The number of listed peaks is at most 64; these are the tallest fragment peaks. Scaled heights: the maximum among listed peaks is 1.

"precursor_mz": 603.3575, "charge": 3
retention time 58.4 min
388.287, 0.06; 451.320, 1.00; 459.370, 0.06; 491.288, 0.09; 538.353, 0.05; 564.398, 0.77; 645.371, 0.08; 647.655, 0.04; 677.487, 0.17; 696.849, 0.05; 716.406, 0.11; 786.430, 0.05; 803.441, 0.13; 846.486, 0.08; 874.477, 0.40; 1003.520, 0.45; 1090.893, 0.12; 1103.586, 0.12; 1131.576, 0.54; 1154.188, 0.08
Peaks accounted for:
  451.320 y1 +K[TMTpro]
  564.398 y2 +L
  677.487 y3 +L
  645.371 b5
  716.406 b6 +A
  803.441 b7 +S
  874.477 b8 +A
  1003.520 b9 +E
  1131.576 b10 +Q
  846.486 a8
  1103.586 a10
Top candidate: FERLVASAEQLLK[TMTpro]
Est. probability: 99%
Modifications: a TMTpro tag on K13
Chemical formula: C76[13C]7H139N19[15N]2O23
Precursor mass error: -1.2 ppm
Matched intensity: 87%
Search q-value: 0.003
From protein: Dipeptidyl peptidase 3 (DPP3, Q9NY33)
Precursor neutral mass: 1807.051 Da
Stretches of unproven order: F1-V5

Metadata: Biological source: Homo sapiens. Sample conditions: run type: fraction series; extract: whole proteome (no phospho-enrichment); tmt channels: vehicle (DMSO) or ALK inhibitor (AL1), monoculture or coculture with fibroblasts, 4 replicates each; fraction: 16. Enzyme used for proteolysis: trypsin. The mass spectrometer was Q Exactive.